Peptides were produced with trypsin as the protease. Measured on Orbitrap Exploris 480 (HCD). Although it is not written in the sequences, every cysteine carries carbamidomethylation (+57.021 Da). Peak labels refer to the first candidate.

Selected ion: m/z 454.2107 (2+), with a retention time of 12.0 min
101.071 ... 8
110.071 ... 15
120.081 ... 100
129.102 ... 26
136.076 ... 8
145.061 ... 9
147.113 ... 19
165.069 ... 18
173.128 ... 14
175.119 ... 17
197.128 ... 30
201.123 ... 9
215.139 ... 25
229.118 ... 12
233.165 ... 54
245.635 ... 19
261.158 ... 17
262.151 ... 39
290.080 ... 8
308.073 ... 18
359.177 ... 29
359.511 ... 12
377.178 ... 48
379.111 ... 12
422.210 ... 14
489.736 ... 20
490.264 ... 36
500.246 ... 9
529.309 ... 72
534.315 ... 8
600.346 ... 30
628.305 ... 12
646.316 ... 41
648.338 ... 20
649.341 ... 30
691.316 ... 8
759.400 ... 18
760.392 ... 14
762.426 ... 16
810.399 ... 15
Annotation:
y(1) 175.119
y(2) 262.151
b(2) 308.073
b(3) 379.111
p-CH4SO²⁺ 422.210
y(5) 529.309
y(6) 600.346
Hits:
- M[+15.9949]CAPLGSR, probability 0.99
PTMs: oxidation on M1
Molecular formula: C35H62N12O12S2
Monoisotopic mass: 906.4052 Da
Precursor mass error: +1.9 ppm
Cleavages seen: 4 of 7
Precursor neutral mass: 906.407 Da
Residues the ladder does not order: M1-C2, P4-G6